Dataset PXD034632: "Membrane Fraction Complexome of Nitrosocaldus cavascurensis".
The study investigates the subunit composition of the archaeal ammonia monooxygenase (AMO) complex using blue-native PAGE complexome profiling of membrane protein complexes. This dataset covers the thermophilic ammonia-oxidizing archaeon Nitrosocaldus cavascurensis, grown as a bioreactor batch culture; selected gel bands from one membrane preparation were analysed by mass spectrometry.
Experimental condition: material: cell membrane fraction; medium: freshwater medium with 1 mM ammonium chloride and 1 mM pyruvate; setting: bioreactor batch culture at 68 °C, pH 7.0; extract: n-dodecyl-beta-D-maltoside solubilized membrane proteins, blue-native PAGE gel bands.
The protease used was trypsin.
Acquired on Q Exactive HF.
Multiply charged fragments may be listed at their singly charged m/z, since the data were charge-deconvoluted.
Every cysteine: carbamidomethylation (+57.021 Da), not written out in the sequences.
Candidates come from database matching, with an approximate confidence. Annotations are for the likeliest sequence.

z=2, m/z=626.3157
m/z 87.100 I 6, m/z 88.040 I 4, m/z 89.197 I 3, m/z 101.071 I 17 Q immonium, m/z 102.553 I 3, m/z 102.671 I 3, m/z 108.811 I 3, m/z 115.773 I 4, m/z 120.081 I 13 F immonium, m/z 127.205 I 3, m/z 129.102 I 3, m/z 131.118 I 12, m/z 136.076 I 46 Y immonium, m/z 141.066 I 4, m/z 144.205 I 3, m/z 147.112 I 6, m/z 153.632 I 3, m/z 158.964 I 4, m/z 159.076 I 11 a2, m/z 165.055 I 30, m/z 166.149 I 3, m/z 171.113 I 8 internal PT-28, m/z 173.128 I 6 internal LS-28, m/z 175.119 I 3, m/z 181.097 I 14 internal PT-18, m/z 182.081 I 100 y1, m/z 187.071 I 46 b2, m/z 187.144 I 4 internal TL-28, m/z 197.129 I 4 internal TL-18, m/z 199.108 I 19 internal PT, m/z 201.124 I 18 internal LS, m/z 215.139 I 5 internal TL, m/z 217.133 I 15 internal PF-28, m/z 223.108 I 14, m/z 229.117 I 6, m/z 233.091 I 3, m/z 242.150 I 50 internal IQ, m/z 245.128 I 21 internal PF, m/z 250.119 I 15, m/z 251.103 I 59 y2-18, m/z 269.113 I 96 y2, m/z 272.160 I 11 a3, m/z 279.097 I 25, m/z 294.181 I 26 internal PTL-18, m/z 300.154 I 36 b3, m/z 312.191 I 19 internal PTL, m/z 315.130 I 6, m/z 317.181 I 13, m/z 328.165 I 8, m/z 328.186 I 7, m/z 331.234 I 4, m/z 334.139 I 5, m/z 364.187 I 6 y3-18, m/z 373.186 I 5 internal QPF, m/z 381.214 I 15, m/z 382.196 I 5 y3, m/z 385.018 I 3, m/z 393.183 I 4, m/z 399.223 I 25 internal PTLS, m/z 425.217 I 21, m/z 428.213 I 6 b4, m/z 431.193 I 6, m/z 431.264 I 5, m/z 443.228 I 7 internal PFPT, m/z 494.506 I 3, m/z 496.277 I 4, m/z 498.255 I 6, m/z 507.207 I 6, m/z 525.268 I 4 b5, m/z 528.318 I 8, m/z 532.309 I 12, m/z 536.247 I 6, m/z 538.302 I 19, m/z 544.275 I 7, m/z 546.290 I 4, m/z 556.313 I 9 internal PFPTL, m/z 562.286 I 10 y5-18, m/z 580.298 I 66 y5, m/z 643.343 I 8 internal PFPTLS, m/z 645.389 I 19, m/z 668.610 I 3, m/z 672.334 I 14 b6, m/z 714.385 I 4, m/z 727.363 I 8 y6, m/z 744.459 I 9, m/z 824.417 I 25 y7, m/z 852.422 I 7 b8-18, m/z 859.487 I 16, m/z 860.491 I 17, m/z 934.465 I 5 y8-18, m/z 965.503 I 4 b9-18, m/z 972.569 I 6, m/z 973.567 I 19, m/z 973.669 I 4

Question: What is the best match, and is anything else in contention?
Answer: GEIQPFPTLSY 99%

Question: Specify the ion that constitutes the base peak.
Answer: The peak at m/z 182.081 comes from y1, that is, the last residue (Y), charge 1+.

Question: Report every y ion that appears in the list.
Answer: y1, y2, y3, y5, y6 and y7.

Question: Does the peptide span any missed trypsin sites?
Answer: No, none.

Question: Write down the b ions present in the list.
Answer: b2, b3, b4, b5 and b6.